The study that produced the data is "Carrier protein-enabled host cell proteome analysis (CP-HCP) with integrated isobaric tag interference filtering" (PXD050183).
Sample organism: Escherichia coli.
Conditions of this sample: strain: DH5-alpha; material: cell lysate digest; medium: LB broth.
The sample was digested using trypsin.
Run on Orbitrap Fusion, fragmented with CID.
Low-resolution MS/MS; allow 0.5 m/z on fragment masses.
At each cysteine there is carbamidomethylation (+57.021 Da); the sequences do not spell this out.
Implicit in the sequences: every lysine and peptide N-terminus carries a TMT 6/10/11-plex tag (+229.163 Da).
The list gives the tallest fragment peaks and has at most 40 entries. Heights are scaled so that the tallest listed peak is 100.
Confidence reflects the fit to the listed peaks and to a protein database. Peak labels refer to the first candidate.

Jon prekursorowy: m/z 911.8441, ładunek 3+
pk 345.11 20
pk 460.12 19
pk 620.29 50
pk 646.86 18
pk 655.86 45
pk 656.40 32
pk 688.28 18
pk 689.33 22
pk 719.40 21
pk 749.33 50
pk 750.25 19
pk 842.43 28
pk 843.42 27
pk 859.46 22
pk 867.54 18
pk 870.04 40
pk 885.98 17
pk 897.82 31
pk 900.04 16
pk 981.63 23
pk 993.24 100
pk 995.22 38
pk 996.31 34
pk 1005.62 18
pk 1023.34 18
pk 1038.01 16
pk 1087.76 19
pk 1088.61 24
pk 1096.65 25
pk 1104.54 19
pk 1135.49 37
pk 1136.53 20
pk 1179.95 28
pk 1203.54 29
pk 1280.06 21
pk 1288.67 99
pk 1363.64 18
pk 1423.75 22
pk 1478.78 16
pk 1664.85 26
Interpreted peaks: 749.33 is y4; 655.86 is y7²⁺; 870.04 is y11²⁺; 1038.01 is y14²⁺; 460.12 is b2; 995.22 is b7; 1423.75 is b11; 993.24 is b14²⁺; 1179.95 is b17²⁺; 750.25 is y4 M+1
Peptide: TEVTYGDVTLDFGKPFEK, 90%
Molecular formula: C118[13C]12H200N23[15N]3O37
Explained intensity: 32%
Bonds covered: 6 of 17
Protein: Lysine--tRNA ligase (lysS, Q8XD57)
Protein positions: 309-326
Order not fixed by the main ion series: T1-E2, V3-T4, Y5-D7, V8-D11, F12-K14, P15-E17